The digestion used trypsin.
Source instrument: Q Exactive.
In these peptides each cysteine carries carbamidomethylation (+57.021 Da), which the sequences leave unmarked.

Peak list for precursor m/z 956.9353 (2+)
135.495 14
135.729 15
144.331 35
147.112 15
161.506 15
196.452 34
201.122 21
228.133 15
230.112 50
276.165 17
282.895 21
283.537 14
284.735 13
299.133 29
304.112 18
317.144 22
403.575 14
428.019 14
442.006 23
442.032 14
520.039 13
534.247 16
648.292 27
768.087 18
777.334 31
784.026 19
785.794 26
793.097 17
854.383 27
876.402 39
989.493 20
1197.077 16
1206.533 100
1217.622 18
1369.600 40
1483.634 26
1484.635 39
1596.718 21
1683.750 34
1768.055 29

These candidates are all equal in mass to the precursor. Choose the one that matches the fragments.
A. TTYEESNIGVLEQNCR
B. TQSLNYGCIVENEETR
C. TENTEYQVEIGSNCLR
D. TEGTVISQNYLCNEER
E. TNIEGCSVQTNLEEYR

B fits best. Matches among the b and y ions: 0 for A, 13 for B, 0 for C, 0 for D and 0 for E.

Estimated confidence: 99%
Ions assigned: int SL = 201.122, int LN = 228.133, b2+ = 230.112, y2+ = 276.165, b3-H2O+ = 299.133, b3+ = 317.144, y4+ = 534.247, y5+ = 648.292, y6+ = 777.334, y7+ = 876.402, y8+ = 989.493, y10+ = 1206.533, y11+ = 1369.600, y12+ = 1483.634, y12+ isotope = 1484.635, y13+ = 1596.718, y14+ = 1683.750